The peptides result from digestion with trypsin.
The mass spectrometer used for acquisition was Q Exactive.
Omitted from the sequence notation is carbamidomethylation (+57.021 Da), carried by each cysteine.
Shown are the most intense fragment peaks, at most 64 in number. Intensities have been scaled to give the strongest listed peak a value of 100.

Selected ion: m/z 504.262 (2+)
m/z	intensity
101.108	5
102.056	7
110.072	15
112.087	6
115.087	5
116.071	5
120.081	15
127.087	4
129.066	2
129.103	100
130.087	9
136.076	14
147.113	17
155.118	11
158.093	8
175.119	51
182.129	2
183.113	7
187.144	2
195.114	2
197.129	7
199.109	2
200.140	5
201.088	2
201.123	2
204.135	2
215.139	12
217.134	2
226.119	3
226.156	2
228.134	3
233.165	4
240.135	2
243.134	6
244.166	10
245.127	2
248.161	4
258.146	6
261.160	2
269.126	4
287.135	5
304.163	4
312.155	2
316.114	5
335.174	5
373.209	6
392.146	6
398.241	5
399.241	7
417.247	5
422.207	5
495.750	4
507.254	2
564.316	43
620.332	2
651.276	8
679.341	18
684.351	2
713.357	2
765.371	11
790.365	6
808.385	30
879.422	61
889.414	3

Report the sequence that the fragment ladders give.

The neutral mass of the precursor (m/z 504.262, 2+) is 1006.509 Da.

From the C-terminus, the y series, with water plus one proton (19.018) as its origin:
y1 175.119: +156.101 = R
y2 304.163: +129.044 = E
y3 417.247: +113.084 = L/I
y4 564.316: +147.069 = F
y5 679.341: +115.025 = D
y6 808.385: +129.044 = E
y7 879.422: +71.037 = A
The whole peptide (MH+) lies 128.09 above the last y ion, matching K

So the match is KAEDFLER, and its mass works out to 1006.508 Da. Caveat: nothing in these steps tells L from I.

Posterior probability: 99%
Assigned peaks:
* 175.119 = y1
* 304.163 = y2
* 417.247 = y3
* 564.316 = y4
* 679.341 = y5
* 808.385 = y6
* 879.422 = y7
* 200.140 = b2
* 158.093 = y1-NH3
* 287.135 = y2-NH3
* 182.129 = b2-H2O
* 183.113 = b2-NH3
* 312.155 = b3-NH3
* 101.108 = a1
* 495.750 = precursor-NH3++
* 201.088 = int AE
* 215.139 = int LE-CO
* 233.165 = int FL-CO
* 243.134 = int LE
* 261.160 = int FL
* 316.114 = int AED
* 392.146 = int EDF
* 102.056 = E immonium
* 112.087 = R-NH3 immonium
* 120.081 = F immonium